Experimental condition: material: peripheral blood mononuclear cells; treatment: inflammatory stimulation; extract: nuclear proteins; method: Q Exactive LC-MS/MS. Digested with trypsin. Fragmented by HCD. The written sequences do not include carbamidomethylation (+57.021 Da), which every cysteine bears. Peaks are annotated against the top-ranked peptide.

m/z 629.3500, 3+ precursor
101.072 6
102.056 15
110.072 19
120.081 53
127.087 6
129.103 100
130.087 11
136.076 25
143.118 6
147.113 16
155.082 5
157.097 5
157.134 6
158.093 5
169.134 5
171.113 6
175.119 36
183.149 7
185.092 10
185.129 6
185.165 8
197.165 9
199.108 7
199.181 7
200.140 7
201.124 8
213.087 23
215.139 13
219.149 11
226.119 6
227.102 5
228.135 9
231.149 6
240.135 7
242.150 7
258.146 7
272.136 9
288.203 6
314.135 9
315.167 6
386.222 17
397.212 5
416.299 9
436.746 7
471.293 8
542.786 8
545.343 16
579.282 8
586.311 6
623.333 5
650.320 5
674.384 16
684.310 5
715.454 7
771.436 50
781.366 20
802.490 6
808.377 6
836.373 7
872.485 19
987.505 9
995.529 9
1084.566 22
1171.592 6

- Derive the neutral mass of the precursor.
  Evaluating 3 × (m/z − 1.00728) gives 1885.028 Da.

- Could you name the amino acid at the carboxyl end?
  Residue: arginine (R).

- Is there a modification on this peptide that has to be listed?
  No modification to report.

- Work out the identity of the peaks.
  175.119 (y1 +R); 288.203 (y2 +I); 416.299 (y3 +K); 674.384 (y5 +EE); 771.436 (y6 +P); 386.222 (y6^2+); 872.485 (y7 +T); 436.746 (y7^2+); 987.505 (y8 +D); 1084.566 (y9 +P); 542.786 (y9^2+); 1171.592 (y10 +S); 545.343 (b5); 715.454 (b7 +GL); 802.490 (b8 +S); 158.093 (y1-NH3); 200.140 (y3-NH3^2+); 471.293 (b4-NH3); 228.135 (internal GGL); 240.135 (internal GLS-H2O); 258.146 (internal GLS); 314.135 (internal PDT); 315.167 (internal GGLS); 102.056 (immonium E); 120.081 (immonium F)

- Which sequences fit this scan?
  KIFVGGLSPDTPEEKIR (prob. 99%)

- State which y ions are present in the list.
  y1, y2, y3, y5, y6, y7, y8, y9 and y10.

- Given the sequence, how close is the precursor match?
  Compared with the calculated m/z (629.3509), the error amounts to -1.5 ppm.